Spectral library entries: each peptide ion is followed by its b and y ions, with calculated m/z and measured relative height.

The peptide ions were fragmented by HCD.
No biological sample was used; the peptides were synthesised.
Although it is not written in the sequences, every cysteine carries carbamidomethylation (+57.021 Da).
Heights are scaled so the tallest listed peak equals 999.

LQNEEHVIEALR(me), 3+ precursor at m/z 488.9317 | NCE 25
[189.135, 60] "y1"
[242.150, 150] "b2"
[373.256, 40] "y3"
[376.172, 50] "b6++"
[425.706, 10] "b7++"
[426.259, 60] "y7++"
[490.780, 60] "y8++"
[502.298, 100] "y4"
[555.301, 60] "y9++"
[612.323, 999] "y10++"
[615.382, 220] "y5"
[676.352, 250] "y11++"
[714.451, 80] "y6"
[751.337, 10] "b6"
[851.510, 40] "y7"

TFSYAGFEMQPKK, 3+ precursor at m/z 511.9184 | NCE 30
[147.113, 350] "y1"
[249.123, 500] "b2"
[275.208, 110] "y2"
[316.183, 20] "y5++"
[336.155, 40] "b3"
[372.261, 869] "y3"
[380.705, 30] "y6++"
[454.239, 150] "y7++"
[482.750, 310] "y8++"
[500.319, 80] "y4"
[518.268, 819] "y9++"
[599.800, 320] "y10++"
[631.360, 390] "y5"
[643.316, 999] "y11++"
[716.850, 90] "y12++"
[760.402, 529] "y6"
[907.471, 260] "y7"
[964.492, 869] "y8"
[1035.529, 949] "y9"

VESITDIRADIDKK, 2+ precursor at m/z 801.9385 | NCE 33
[147.113, 779] "y1"
[229.118, 677] "b2"
[275.208, 999] "y2"
[316.150, 508] "b3"
[390.235, 119] "y3"
[503.319, 203] "y4"
[644.367, 102] "y11++"
[687.883, 271] "y12++"
[689.383, 68] "y6"
[752.404, 220] "y13++"
[845.484, 135] "y7"
[914.494, 119] "b8"
[958.568, 372] "y8"
[1073.595, 186] "y9"
[1100.558, 898] "b10"
[1174.643, 491] "y10"
[1328.669, 914] "b12"
[1374.759, 322] "y12"
[1456.764, 271] "b13"

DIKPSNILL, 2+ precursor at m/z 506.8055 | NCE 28
[132.102, 180] "y1"
[229.118, 30] "b2"
[245.186, 320] "y2"
[328.174, 40] "b6++"
[357.213, 20] "b3"
[384.716, 60] "b7++"
[655.341, 649] "b6"
[768.425, 999] "b7"
[784.493, 70] "y7"
[881.509, 90] "b8"

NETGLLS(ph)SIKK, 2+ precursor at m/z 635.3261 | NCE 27
[147.113, 150] "y1"
[244.093, 999] "b2"
[275.208, 130] "y2"
[345.140, 220] "b3"
[388.292, 80] "y3"
[402.162, 130] "b4"
[513.783, 150] "y9++"
[515.246, 200] "b5"
[578.305, 120] "y10++"
[628.330, 110] "b6"
[642.322, 150] "y5"
[755.406, 350] "y6"
[868.490, 120] "y7"
[925.512, 639] "y8"
[1026.559, 959] "y9"

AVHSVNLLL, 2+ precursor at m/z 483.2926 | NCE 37
[132.102, 260] "y1"
[245.186, 110] "y2"
[304.661, 50] "b6++"
[308.172, 390] "b3"
[395.204, 290] "b4"
[398.240, 20] "y7++"
[494.272, 190] "b5"
[608.315, 999] "b6"
[721.399, 410] "b7"

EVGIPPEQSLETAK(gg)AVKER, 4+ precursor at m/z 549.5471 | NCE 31
[175.119, 70] "y1"
[229.118, 50] "b2"
[286.140, 60] "b3"
[301.685, 10] "y5++"
[304.162, 20] "y2"
[399.224, 40] "b4"
[422.754, 40] "y6++"
[432.257, 50] "y3"
[458.272, 20] "y7++"
[496.277, 50] "b5"
[508.796, 90] "y8++"
[531.325, 30] "y4"
[567.304, 120] "y14+++"
[573.317, 110] "y9++"
[599.655, 999] "y15+++"
[602.362, 70] "y5"
[629.859, 60] "y10++"
[631.342, 50] "b17+++"
[673.375, 140] "y11++"
[722.372, 20] "b7"
[737.405, 60] "y12++"
[801.926, 40] "y13++"
[844.500, 20] "y6"
[850.452, 90] "y14++"
[898.979, 40] "y15++"
[915.537, 20] "y7"

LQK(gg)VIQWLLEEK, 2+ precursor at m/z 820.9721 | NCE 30
[147.113, 100] "y1"
[242.150, 390] "b2"
[276.155, 240] "y2"
[405.198, 270] "y3"
[484.288, 639] "b3"
[518.282, 370] "y4"
[583.356, 400] "b4"
[631.366, 210] "y5"
[696.440, 170] "b5"
[700.401, 599] "y10++"
[764.430, 290] "y11++"
[817.445, 460] "y6"
[824.499, 90] "b6"
[945.504, 529] "y7"
[1010.578, 100] "b7"
[1058.588, 999] "y8"
[1123.662, 130] "b8"
[1157.656, 809] "y9"
[1236.746, 90] "b9"
[1399.794, 589] "y10"
[1494.832, 40] "b11"

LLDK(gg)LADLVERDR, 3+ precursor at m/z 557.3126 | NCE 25
[175.119, 40] "y1"
[227.175, 130] "b2"
[342.202, 30] "b3"
[394.225, 120] "y6++"
[451.738, 20] "y7++"
[487.257, 80] "y8++"
[543.799, 110] "y9++"
[584.340, 20] "b4"
[664.868, 110] "y10++"
[697.424, 20] "b5"
[722.381, 999] "y11++"
[748.409, 20] "b12++"
[778.923, 250] "y12++"
[883.488, 60] "b7"

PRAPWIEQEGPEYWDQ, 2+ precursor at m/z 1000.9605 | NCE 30
[147.076, 819] "y1"
[254.161, 739] "b2"
[262.103, 919] "y2"
[325.198, 470] "b3"
[448.183, 609] "y3"
[582.793, 120] "b10++"
[608.330, 589] "b5"
[611.246, 170] "y4"
[631.320, 100] "b11++"
[695.841, 779] "b12++"
[721.414, 999] "b6"
[777.373, 470] "b13++"
[837.341, 260] "y6"
[850.457, 689] "b7"
[870.412, 180] "b14++"
[894.363, 310] "y7"
[927.926, 589] "b15++"
[978.516, 529] "b8"
[1107.558, 869] "b9"
[1164.580, 649] "b10"
[1261.632, 90] "b11"
[1390.675, 879] "b12"
[1553.738, 509] "b13"
[1739.818, 90] "b14"

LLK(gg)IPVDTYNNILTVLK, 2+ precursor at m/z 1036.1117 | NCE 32
[147.113, 10] "y1"
[227.175, 40] "b2"
[260.197, 30] "y2"
[359.265, 20] "y3"
[460.313, 50] "y4"
[469.313, 709] "b3"
[573.397, 70] "y5"
[582.397, 370] "b4"
[686.481, 20] "y6"
[745.417, 40] "y13++"
[800.524, 30] "y7"
[914.567, 20] "y8"
[1178.678, 70] "y10"
[1293.705, 70] "y11"
[1392.773, 40] "y12"
[1489.826, 999] "y13"
[1602.910, 140] "y14"

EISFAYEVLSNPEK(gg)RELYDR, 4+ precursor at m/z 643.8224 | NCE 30
[175.119, 100] "y1"
[243.134, 70] "b2"
[330.166, 10] "b3"
[440.562, 60] "y9+++"
[453.209, 10] "y3"
[478.576, 20] "y10+++"
[507.587, 10] "y11+++"
[545.281, 20] "y12+++"
[547.291, 60] "y7++"
[548.271, 30] "b5"
[566.293, 20] "y4"
[578.304, 30] "y13+++"
[611.812, 20] "y8++"
[621.318, 10] "y14+++"
[660.339, 500] "y9++"
[669.665, 10] "b16+++"
[675.673, 60] "y15+++"
[695.336, 20] "y5"
[699.352, 30] "y16+++"
[711.335, 20] "b6"
[717.360, 250] "y10++"
[748.375, 20] "y17+++"
[760.876, 999] "y11++"
[817.418, 829] "y12++"
[840.377, 30] "b7"
[866.952, 629] "y13++"
[931.474, 509] "y14++"
[939.446, 20] "b8"
[1013.005, 220] "y15++"
[1048.524, 200] "y16++"

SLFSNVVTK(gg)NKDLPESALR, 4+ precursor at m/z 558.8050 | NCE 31
[175.119, 190] "y1"
[201.123, 460] "b2"
[288.203, 210] "y2"
[336.687, 450] "y6++"
[359.240, 70] "y3"
[446.272, 310] "y4"
[528.962, 50] "y13+++"
[571.812, 50] "y10++"
[575.315, 220] "y5"
[629.009, 50] "y16+++"
[648.335, 160] "b6"
[672.367, 929] "y6"
[678.032, 60] "y17+++"
[692.881, 260] "y11++"
[743.405, 929] "y12++"
[785.452, 250] "y7"
[792.939, 999] "y13++"
[842.473, 390] "y14++"
[899.495, 340] "y15++"
[900.479, 320] "y8"
[943.010, 260] "y16++"
[1142.616, 120] "y10"